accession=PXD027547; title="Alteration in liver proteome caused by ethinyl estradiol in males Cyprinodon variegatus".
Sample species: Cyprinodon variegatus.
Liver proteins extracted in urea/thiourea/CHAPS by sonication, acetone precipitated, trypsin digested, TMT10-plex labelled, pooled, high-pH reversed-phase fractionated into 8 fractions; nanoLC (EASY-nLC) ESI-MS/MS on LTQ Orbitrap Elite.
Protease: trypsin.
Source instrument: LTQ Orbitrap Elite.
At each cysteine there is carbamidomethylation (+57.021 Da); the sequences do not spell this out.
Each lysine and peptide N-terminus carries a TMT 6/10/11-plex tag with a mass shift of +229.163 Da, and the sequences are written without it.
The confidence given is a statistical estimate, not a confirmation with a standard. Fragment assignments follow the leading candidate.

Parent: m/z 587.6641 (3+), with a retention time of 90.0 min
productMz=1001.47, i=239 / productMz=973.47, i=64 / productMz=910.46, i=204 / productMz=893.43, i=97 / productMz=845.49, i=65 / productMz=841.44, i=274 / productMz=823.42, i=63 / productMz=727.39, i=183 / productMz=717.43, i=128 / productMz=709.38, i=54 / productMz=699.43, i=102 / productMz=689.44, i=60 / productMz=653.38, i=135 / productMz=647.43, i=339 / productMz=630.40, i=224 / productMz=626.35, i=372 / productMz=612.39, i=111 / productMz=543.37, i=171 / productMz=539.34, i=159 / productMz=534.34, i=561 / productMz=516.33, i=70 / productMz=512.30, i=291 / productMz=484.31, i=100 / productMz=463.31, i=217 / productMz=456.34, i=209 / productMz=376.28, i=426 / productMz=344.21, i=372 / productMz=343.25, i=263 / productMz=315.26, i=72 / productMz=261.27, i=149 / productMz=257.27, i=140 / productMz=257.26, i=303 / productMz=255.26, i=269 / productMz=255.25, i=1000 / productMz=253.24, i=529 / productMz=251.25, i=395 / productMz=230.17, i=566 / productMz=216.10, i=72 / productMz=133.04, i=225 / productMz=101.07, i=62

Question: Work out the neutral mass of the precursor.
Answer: Neutral mass: 1759.970 Da; formula: (m/z − 1.00728) × 3.

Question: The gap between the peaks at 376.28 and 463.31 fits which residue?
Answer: The spacing comes out at 87.03. That corresponds to serine (S), residue mass 87.03.

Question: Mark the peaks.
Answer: 376.28 [y(1) +K], 463.31 [y(2) +S], 534.34 [y(3) +A], 647.43 [y(4) +I], 709.38 [y(11) 2+], 344.21 [b(1) +N], 512.30 [b(3) +PA], 626.35 [b(4) +N], 727.39 [b(5) +T], 841.44 [b(6) +N], 1001.47 [b(7) +C], 516.33 [y(3)-H2O], 630.40 [y(4)-NH3], 823.42 [b(6)-H2O], 484.31 [a(3)], 973.47 [a(7)], 216.10 [internal NT], 133.04 [imm. C(cam)], 230.17 [tag ion]

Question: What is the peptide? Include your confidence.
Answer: NPANTNCLIASK (99%)